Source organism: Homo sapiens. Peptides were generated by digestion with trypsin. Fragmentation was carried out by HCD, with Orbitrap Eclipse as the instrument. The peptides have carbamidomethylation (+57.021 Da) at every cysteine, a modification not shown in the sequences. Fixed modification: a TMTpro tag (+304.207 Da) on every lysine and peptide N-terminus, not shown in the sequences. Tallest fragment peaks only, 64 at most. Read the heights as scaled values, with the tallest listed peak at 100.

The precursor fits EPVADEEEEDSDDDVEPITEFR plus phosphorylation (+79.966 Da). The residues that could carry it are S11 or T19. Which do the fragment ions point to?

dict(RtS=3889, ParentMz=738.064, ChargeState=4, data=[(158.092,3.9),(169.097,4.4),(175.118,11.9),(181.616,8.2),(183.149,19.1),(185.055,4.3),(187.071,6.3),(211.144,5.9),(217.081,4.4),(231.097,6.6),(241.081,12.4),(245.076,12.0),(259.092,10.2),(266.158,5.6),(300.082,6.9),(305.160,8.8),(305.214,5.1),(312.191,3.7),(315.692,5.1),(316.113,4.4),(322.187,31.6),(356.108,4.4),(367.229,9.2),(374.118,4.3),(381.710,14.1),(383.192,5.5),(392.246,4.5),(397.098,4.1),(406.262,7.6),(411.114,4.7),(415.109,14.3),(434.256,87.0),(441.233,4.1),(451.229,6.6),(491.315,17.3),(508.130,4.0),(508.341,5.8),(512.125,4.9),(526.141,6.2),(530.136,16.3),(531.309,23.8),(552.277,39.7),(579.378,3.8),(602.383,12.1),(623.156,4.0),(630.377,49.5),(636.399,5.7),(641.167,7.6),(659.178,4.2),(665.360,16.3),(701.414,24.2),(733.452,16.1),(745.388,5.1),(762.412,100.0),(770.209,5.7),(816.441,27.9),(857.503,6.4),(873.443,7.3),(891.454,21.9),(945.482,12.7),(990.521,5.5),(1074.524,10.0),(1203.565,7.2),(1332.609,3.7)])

Agreement with y4 at 552.277, y6 at 762.412 and y7 at 891.454 is found for S11 but not for T19. EPVADEEEEDS(ph)DDDVEPITEFR, modified at S11.

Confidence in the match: 0.99
Fragment ions:
mz,ion
158.092,y1-17
175.118,y1
183.149,internal-PI-28
187.071,internal-AD
211.144,internal-PI
217.081,internal-DE-28
231.097,internal-TE
241.081,internal-EE-18
245.076,internal-DE
259.092,internal-EE
305.160,y2-17
305.214,whole tag
312.191,internal-PIT
316.113,internal-ADE
322.187,y2
356.108,internal-DEE-18
374.118,internal-DEE
381.710,y6(2+)
383.192,internal-PVAD
406.262,a1
434.256,b1
441.233,internal-EPIT
451.229,y3
531.309,b2
552.277,y4
602.383,a3
630.377,b3
665.360,y5
701.414,b4
745.388,y6-17
762.412,y6
816.441,b5
873.443,y7-18
891.454,y7
945.482,b6
990.521,y8
1074.524,b7
1203.565,b8
1332.609,b9